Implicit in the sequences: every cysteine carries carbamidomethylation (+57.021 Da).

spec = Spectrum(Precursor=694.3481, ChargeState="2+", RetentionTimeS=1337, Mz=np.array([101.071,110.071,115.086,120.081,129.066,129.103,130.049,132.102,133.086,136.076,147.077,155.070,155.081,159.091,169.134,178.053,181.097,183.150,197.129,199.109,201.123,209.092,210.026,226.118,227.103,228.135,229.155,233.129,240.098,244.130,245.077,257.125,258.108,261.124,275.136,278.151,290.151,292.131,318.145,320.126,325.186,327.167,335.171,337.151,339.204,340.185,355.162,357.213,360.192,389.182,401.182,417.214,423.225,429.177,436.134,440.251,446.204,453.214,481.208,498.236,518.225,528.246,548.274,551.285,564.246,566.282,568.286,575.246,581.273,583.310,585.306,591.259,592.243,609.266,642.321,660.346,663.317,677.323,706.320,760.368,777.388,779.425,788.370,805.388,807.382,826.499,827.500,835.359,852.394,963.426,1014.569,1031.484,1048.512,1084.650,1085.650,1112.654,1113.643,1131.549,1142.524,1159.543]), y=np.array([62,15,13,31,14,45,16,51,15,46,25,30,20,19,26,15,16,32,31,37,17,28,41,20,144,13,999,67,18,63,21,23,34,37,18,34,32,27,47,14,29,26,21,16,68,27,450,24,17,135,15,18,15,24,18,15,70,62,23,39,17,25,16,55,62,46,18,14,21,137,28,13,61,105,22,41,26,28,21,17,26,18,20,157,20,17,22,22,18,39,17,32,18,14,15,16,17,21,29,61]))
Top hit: YGPYQPVPEQPL [confident]
Modifications: none
Elemental formula: C66H94N14O19
Intensity explained: 73%
Backbone bonds with an ion: 8 of 11
Taxon: Homo sapiens
Precursor neutral mass: 1386.682 Da
Termini: one end was not made by the enzyme
Residues whose order the peaks leave open: Y1-P3, P8-E9
Fragment ions:
101.071 imm. Q
132.102 y1
136.076 imm. Y
155.081 GP internal
169.134 PV-CO internal
197.129 PV internal
199.109 PE-CO internal
209.092 PE-H2O internal
226.118 QP internal
227.103 PE internal
229.155 y2
233.129 PY-CO internal
240.098 EQ-H2O internal
258.108 EQ internal
261.124 PY internal
290.151 a3
292.131 YQ internal
318.145 b3
325.186 QPV internal
337.151 PEQ-H2O internal
339.204 y3-H2O
340.185 y3-NH3
355.162 PEQ internal
357.213 y3
389.182 PYQ internal
423.225 PVPE internal
446.204 GPYQ internal
453.214 a4
481.208 b4
551.285 PVPEQ internal
566.282 y5-NH3
581.273 a5
583.310 y5
585.306 PYQPV internal
591.259 b5-H2O
592.243 b5-NH3
609.266 b5
706.320 b6
779.425 y7
805.388 b7
1031.484 b9
1131.549 a10
1142.524 b10-NH3
1159.543 b10

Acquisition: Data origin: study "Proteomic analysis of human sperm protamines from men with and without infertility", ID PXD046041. The sample originates from Homo sapiens. Recorded for this sample: material: sperm; extract: acid-extracted protamines, gel bands of protamine 1 and 2. Digestion protease: chymotrypsin. Analysis was carried out on Orbitrap Fusion Lumos.